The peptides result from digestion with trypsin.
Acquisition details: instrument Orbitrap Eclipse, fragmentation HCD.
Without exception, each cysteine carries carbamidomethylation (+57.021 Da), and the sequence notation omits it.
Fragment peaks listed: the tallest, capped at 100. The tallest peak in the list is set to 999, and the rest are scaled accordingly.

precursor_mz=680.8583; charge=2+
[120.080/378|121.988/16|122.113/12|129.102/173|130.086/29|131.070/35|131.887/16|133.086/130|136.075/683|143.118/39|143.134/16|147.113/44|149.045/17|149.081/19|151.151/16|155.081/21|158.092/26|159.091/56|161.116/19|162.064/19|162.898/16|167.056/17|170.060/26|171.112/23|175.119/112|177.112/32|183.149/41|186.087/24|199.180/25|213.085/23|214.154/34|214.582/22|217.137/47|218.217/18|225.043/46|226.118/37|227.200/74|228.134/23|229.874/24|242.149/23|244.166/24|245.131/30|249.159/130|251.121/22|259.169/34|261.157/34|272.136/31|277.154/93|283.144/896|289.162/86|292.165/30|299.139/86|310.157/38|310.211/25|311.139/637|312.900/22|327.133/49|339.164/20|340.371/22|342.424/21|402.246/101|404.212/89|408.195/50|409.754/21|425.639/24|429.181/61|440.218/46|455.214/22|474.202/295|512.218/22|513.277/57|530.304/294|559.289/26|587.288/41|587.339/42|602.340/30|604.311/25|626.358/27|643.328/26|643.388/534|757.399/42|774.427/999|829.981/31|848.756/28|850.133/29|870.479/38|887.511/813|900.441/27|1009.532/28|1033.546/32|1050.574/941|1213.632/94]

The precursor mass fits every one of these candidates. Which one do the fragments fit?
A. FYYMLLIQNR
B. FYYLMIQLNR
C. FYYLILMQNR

B

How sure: confident, 99%
Identified fragments:
ion	m/z
y1 +R	175.119
y2 +N	289.162
y3 +L	402.246
y4 +Q	530.304
y5 +I	643.388
y6 +M	774.427
y7 +L	887.511
y8 +Y	1050.574
y9 +Y	1213.632
b2 +FY	311.139
b3 +Y	474.202
b4 +L	587.288
y1-NH3	158.092
y2-NH3	272.136
y4-NH3	513.277
y5-NH3	626.358
y6-NH3	757.399
y7-NH3	870.479
y8-NH3	1033.546
a2	283.144
a4	559.289
int(IQ-CO)	214.154
int(LM-CO)	217.137
int(LN)	228.134
int(IQ)	242.149
int(LM)	245.131
int(YL-CO)	249.159
int(YL)	277.154
int(YY-CO)	299.139
int(YY)	327.133
int(YLM)	408.195
int(YYL)	440.218
Imm-F	120.080
Imm-Y	136.075